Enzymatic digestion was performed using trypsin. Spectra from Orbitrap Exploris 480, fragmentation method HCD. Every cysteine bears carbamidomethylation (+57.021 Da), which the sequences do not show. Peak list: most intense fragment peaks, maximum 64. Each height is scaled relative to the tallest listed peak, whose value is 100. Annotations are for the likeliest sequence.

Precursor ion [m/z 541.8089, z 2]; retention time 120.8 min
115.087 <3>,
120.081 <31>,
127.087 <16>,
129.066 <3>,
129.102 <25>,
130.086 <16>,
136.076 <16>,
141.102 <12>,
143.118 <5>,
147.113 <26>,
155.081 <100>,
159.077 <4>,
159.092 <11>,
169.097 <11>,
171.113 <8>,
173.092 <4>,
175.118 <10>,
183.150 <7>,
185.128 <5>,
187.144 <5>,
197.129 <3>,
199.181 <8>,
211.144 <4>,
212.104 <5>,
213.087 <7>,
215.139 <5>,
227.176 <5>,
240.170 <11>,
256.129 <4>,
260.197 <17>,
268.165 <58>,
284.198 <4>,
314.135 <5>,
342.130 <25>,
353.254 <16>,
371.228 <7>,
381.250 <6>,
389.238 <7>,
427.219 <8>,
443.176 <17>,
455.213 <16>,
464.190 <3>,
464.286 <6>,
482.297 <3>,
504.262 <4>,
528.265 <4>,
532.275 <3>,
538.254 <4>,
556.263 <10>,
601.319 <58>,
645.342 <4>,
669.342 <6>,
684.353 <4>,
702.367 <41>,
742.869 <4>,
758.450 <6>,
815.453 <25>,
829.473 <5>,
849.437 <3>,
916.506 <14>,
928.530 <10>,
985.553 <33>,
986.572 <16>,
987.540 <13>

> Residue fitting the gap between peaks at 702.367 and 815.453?
The gap amounts to 113.086; the matching residue is leucine or isoleucine (L/I) at residue mass 113.084.

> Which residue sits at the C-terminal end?
K, lysine.

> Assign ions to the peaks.
127.09  a(2)
129.10  y(1)-H2O
130.09  y(1)-NH3
143.12  internal GL-CO
147.11  y(1)
155.08  b(2)
171.11  internal GL
187.14  internal IT-CO
197.13  internal IT-H2O
199.18  internal LI-CO
213.09  internal PD
215.14  internal IT
227.18  internal LI
240.17  a(3)
260.20  y(2)
268.17  b(3)
284.20  internal GLI
314.14  internal TPD
342.13  internal PDE
353.25  a(4)
371.23  y(3)-H2O
381.25  b(4)
389.24  y(3)
427.22  internal ITPD
443.18  internal TPDE
455.21  internal PDEI
464.29  b(5)-H2O
482.30  b(5)
504.26  y(4)
601.32  y(5)
684.35  y(6)-H2O
702.37  y(6)
815.45  y(7)
928.53  y(8)
985.55  y(9)

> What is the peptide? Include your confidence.
PGLITPDEIK, 99%